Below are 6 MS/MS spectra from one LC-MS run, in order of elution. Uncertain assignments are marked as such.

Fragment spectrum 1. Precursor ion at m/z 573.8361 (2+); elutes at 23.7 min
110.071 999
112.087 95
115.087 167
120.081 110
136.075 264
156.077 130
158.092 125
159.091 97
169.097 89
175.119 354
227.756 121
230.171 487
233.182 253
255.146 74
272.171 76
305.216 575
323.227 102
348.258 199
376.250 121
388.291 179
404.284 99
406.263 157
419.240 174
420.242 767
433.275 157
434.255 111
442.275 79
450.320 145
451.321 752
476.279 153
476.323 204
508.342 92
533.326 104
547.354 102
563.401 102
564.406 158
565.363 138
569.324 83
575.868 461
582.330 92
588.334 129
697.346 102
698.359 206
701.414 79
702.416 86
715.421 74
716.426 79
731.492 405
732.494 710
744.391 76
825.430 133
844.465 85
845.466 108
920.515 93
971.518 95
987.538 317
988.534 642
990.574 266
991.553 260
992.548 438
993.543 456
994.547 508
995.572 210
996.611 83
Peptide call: unknown
Observed mass: 1145.658 Da

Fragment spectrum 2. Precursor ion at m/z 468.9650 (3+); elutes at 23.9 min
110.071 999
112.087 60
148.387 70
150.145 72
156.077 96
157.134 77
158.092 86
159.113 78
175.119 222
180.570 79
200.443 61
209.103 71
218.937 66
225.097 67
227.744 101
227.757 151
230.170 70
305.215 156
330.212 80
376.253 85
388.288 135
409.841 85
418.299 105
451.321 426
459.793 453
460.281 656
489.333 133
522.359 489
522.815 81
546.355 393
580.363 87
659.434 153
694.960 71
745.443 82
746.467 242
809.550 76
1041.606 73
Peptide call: [TMTpro]-ALGISHAK[TMTpro]
How sure: 0.95
Could also be: none in contention
Modified residues: a TMTpro tag on the N-terminus and a TMTpro tag on K8 | Mass error: -1.0 ppm | Cleavages seen: 7 of 7 | Organism: Homo sapiens | Observed mass: 1403.873 Da
Annotation: 451.321 -> y1, 522.359 -> y2, 330.212 -> y3 2+, 376.253 -> b1, 489.333 -> b2, 546.355 -> b3, 659.434 -> b4, 746.467 -> b5, 209.103 -> HA internal, 225.097 -> SH internal, 110.071 -> imm. H, 305.215 -> cleaved tag

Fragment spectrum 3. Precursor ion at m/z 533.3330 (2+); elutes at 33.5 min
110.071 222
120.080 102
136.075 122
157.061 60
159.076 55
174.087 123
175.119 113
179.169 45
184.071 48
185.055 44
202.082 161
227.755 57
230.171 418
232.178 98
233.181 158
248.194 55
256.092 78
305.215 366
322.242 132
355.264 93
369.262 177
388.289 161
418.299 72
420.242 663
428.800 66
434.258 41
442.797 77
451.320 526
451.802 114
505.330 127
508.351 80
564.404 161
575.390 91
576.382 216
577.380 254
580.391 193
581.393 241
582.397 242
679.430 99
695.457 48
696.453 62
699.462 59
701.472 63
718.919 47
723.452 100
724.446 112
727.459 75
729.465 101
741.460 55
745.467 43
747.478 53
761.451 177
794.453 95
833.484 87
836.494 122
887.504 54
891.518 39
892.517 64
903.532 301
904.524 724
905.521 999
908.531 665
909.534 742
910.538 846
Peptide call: unidentified
Observed mass: 1064.651 Da

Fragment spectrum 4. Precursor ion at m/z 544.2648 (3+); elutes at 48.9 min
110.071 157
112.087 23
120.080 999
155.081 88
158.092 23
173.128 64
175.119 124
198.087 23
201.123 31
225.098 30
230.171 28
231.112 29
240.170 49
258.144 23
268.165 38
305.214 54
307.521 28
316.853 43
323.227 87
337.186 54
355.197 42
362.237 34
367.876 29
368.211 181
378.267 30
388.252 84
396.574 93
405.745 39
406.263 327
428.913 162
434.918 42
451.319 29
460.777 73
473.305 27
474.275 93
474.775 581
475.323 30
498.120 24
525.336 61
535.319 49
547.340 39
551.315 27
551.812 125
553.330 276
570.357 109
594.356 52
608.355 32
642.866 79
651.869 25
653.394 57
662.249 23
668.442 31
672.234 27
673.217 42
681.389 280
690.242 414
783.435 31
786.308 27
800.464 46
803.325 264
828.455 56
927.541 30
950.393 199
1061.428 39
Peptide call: unidentified
Observed mass: 1629.773 Da

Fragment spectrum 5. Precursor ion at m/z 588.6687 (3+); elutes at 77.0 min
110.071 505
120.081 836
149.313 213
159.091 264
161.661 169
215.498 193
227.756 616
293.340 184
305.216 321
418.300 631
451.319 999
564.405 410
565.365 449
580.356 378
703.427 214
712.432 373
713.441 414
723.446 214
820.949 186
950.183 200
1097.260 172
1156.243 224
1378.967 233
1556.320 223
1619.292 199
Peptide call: none found
Observed mass: 1762.984 Da

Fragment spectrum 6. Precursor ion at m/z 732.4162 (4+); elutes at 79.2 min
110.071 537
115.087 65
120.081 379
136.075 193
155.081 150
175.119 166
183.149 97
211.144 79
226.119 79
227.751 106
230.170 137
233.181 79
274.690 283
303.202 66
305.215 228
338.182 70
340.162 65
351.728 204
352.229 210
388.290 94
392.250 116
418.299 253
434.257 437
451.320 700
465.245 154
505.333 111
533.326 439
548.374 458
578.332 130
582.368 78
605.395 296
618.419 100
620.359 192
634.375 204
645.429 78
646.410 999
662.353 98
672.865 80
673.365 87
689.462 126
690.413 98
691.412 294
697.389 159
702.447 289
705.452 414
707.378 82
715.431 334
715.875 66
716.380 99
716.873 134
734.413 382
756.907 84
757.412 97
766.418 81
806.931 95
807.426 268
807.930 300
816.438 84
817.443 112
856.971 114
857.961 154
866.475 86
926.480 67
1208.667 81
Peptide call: [TMTpro]-C[Carbamidomethyl]PGPIITYHSVTVPLVGEPGPK[TMTpro]
How sure: 0.80
Could also be: none in contention
Observed mass: 2925.636 Da
Annotation: 451.320 -> y1, 548.374 -> y2, 274.690 -> y2 2+, 605.395 -> y3, 303.202 -> y3 2+, 702.447 -> y4, 351.728 -> y4 2+, 465.245 -> b1, 716.380 -> b4, 715.875 -> b10 2+, 690.413 -> y11-H2O 2+, 806.931 -> b12-H2O 2+, 110.071 -> imm. H, 136.075 -> imm. Y, 305.215 -> cleaved tag

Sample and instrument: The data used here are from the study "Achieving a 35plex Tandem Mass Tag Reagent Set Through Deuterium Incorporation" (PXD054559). Source organism: Homo sapiens. The sample was digested using trypsin. For these spectra the fragmentation method was HCD.